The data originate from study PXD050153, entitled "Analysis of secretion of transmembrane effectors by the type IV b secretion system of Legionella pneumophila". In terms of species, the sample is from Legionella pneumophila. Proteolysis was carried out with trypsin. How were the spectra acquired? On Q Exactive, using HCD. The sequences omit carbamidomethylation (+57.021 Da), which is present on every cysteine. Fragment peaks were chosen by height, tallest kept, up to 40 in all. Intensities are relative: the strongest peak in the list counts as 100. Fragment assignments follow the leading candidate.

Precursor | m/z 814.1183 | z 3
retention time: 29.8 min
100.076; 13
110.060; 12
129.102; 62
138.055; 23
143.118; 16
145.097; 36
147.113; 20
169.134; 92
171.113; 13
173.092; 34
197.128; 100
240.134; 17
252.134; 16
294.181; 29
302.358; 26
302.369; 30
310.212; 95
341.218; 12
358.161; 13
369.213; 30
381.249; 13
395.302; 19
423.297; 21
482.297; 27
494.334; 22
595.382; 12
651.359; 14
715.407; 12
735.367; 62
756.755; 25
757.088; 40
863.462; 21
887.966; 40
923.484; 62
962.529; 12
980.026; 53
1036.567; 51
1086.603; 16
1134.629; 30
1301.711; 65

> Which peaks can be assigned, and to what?
197.13 PV internal, 310.21 PVL internal, 169.13 PV-28 internal, 1301.71 y11, 129.10 y1-18, 735.37 y6, 923.48 y16^2, 980.03 y17^2, 1036.57 y18^2, 757.09 y20^3 iso1, 887.97 y15^2, 145.10 a2, 173.09 b2, 1134.63 y20^2, 369.21 b4, 294.18 y2, 482.30 b5, 756.76 y20^3, 494.33 PVLIA internal, 863.46 y7, 423.30 PVLI internal, 147.11 y1, 252.13 b3-18, 651.36 y11^2, 962.53 y8, 341.22 a4, 715.41 y12^2, 595.38 b6

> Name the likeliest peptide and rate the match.
ATPVLIASEEKPEIVKPTNEFK (very strong)